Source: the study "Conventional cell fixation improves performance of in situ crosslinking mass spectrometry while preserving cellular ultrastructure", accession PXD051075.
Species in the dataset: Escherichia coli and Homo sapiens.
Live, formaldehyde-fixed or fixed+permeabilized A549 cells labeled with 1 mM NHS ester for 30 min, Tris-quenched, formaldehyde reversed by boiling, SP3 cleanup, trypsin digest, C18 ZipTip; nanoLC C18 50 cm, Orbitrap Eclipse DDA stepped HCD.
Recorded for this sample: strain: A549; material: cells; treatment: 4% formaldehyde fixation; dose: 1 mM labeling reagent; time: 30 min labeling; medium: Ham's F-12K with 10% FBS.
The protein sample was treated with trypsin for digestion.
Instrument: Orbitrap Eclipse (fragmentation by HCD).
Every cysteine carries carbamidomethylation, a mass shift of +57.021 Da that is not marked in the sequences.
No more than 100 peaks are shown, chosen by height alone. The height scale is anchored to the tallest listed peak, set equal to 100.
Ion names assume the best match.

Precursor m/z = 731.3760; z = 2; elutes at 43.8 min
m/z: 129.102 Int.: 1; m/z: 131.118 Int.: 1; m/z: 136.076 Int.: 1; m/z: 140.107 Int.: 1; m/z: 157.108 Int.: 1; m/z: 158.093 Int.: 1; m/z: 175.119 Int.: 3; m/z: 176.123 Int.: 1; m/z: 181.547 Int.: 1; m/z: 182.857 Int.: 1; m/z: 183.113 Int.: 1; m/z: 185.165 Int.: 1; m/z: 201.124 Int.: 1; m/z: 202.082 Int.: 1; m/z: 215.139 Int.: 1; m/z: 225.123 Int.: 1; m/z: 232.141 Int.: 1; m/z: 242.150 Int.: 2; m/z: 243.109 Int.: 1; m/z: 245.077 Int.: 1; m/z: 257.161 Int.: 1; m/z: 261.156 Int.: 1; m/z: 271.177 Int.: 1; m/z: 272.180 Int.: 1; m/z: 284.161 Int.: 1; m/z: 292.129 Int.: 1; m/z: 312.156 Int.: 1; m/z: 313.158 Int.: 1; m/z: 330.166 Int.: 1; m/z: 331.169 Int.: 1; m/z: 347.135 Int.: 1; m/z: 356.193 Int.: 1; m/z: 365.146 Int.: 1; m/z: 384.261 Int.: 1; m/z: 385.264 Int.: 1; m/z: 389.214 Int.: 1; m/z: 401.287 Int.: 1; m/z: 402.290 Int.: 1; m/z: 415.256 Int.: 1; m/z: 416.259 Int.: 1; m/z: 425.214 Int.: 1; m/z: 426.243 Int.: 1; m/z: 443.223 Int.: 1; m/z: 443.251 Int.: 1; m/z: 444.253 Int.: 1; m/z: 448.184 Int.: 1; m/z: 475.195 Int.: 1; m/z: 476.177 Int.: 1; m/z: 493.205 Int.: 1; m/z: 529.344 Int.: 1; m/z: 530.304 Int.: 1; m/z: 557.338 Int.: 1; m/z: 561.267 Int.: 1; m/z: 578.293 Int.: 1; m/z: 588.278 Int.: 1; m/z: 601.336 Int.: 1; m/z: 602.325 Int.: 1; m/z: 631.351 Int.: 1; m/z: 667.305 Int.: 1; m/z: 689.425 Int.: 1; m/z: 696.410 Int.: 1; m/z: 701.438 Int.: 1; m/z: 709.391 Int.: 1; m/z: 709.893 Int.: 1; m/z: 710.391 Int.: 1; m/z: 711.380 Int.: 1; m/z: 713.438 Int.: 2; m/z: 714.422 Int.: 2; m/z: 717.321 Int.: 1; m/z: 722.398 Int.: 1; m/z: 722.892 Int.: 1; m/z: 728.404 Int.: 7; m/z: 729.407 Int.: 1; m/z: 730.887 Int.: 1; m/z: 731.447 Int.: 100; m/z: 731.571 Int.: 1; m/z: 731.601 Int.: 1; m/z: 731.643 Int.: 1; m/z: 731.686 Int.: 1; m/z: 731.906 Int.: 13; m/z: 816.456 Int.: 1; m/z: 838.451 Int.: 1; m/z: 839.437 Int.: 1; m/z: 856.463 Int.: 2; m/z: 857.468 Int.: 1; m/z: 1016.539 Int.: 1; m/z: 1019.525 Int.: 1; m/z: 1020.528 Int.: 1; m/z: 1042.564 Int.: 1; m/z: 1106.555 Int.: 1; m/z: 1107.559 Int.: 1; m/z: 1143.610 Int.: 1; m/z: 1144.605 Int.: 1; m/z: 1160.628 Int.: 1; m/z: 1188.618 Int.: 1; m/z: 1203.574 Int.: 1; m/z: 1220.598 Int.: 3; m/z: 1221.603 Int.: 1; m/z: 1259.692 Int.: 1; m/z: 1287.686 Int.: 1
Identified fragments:
175.119,y1
232.141,y2
416.259,y3
530.304,y4
631.351,y5
728.404,y6
856.463,y7
1019.525,y8
1106.555,y9
1220.598,y10
242.150,b2
356.193,b3
443.223,b4
157.108,y1-18
158.093,y1-17
711.380,y6-17
838.451,y7-18
839.437,y7-17
1203.574,y10-17
225.123,b2-17
425.214,b4-18
588.278,b5-18
717.321,b6-17
202.082,int NS
243.109,int QN
292.129,int YQ
347.135,int NSY-18
365.146,int NSY
493.205,int QNSY
136.076,immonium Y
176.123,y1 13C
729.407,y6 13C
857.468,y7 13C
1020.528,y8 13C
1107.559,y9 13C
1221.603,y10 13C
Candidates, best first:
- LQNSYQPTNK(prop)GR, probability 0.90
Modifications: propionylation on K10
Monoisotopic mass: 1460.7372 Da
Mass error: +0.2 ppm
Explained intensity: 19%
Bond coverage: 10 of 11
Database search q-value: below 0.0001
Order not fixed by the main ion series: L1-Q2